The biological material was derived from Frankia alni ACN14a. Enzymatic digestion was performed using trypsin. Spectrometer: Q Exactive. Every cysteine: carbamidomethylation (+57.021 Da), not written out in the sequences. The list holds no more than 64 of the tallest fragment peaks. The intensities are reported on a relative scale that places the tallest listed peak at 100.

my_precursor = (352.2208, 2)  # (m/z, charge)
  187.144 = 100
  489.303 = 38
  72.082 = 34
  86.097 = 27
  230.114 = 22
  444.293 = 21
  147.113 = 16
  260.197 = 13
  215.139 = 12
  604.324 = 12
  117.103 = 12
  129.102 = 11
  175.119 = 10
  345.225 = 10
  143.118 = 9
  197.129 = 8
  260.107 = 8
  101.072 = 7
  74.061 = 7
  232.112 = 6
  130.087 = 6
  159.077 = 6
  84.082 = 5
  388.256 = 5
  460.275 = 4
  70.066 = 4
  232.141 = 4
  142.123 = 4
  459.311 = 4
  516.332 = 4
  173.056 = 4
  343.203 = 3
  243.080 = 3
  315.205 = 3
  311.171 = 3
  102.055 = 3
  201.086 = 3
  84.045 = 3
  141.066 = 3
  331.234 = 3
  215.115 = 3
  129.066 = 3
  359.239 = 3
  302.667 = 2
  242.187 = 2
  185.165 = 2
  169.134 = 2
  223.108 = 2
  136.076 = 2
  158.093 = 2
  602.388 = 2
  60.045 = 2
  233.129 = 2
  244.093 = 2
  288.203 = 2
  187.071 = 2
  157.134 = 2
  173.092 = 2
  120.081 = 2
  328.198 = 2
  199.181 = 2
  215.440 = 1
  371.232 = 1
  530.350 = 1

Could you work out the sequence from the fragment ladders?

A precursor at m/z 352.2208 with charge 2+ means a neutral mass of 702.427 Da.

From the C-terminus, the y series, with water plus one proton (19.018) as its origin:
y1 147.113: +128.095 = K
y2 260.197: +113.084 = L/I
y3 331.234: +71.037 = A
y4 388.256: +57.022 = G
y5 489.303: +101.047 = T
y6 602.388: +113.085 = L/I
Between the last y ion and the whole peptide (MH+): 101.05 = T

Spectrum assigned to TITGALK (calc. 702.428 Da). The mass differences alone cannot distinguish L from I.

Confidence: confident
Matched peaks:
m/z 147.113: y1
m/z 260.197: y2
m/z 331.234: y3
m/z 388.256: y4
m/z 489.303: y5
m/z 602.388: y6
m/z 215.139: b2
m/z 129.102: y1-H2O
m/z 130.087: y1-NH3
m/z 242.187: y2-H2O
m/z 371.232: y4-NH3
m/z 197.129: b2-H2O
m/z 74.061: a1
m/z 187.144: a2
m/z 101.072: internal GA-CO
m/z 129.066: internal GA
m/z 141.066: internal TG-H2O
m/z 159.077: internal TG
m/z 230.114: internal TGA
m/z 84.082: K-NH3 immonium
m/z 86.097: L/I immonium